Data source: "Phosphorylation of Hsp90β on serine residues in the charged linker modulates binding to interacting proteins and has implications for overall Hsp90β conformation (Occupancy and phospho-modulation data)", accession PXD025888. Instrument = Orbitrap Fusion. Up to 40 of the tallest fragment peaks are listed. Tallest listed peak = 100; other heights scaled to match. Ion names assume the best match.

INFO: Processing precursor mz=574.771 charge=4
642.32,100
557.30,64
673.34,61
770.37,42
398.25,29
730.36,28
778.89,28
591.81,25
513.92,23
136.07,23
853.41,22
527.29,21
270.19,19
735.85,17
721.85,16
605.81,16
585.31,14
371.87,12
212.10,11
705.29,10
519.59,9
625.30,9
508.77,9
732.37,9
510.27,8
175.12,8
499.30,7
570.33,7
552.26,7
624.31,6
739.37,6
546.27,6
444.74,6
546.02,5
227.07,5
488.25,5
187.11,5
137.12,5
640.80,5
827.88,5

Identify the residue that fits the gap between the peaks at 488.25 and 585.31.
The peaks are 97.06 apart, matching proline (P) with residue mass 97.05.

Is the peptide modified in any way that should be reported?
Yes (phosphorylation on S9).

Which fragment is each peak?
y1 +R = 175.12, y4 +NAQ = 488.25, y5 +P = 585.31, y6 +F = 732.37, y7 2+ +R = 444.74, y8 2+ +Q = 508.77, y9 2+ +P = 557.30, y9 3+ = 371.87, y10 2+ +S[Phospho] = 640.80, y13 2+ +PNY = 827.88, y13 3+ = 552.26, b2 +RL = 270.19, b3 +Q = 398.25, b4 +E = 527.29, b5 +D = 642.32, b6 +P = 739.37, b7 +N = 853.41, y10-H3PO4 2+ = 591.81, y11-H3PO4 2+ = 673.34, y12-H3PO4 2+ = 730.36, y13-H3PO4 2+ = 778.89, b4-NH3 = 510.27, b5-H2O = 624.31, b5-NH3 = 625.30, a4 = 499.30, int(PN) = 212.10, imm(Y) = 136.07

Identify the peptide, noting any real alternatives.
1. RLQEDPNYS[Phospho]PQRFPNAQR [99%]

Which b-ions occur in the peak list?
b2, b3, b4, b5, b6 and b7.

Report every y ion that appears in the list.
y1, y4, y5, y6, y7, y8, y9, y10 and y13.